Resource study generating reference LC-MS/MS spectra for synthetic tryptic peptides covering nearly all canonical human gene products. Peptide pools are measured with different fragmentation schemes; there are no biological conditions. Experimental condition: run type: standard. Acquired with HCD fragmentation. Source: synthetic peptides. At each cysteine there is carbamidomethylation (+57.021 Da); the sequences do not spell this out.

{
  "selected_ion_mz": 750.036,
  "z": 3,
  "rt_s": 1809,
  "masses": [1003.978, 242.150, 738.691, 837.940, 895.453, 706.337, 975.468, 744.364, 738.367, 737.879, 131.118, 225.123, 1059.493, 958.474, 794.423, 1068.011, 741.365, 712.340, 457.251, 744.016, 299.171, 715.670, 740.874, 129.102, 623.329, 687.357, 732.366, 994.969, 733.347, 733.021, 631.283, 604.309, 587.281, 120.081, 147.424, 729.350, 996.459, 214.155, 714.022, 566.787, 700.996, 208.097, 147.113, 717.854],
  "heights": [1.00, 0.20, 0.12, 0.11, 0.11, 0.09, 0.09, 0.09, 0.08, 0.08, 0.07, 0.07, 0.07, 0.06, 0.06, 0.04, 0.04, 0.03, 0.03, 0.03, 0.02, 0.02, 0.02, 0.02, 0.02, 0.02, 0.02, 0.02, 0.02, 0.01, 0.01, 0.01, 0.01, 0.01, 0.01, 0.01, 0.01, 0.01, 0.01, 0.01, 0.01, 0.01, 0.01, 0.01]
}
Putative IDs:
  LQGCDSLTQIQCGQLQSRR: secure
Mods: only the fixed ones
Molecular formula: C89H154N32O32S2
Intensity explained: 72%
Bond coverage: 10 of 18
Measured neutral mass: 2247.086 Da
Peak annotations: a2+ at 214.155 | b2-NH3+ at 225.123 | b2+ at 242.150 | b3+ at 299.171 | y9++ at 566.787 | y10++ at 623.329 | y11++ at 687.357 | y18+++ at 712.340 | y12++ at 737.879 | precursor-NH3+++ at 744.364 | y13++ at 794.423 | y14++ at 837.940 | y15++ at 895.453 | y16++ at 975.468 | y17-H2O++ at 994.969 | y17++ at 1003.978 | y18-NH3++ at 1059.493 | y18++ at 1068.011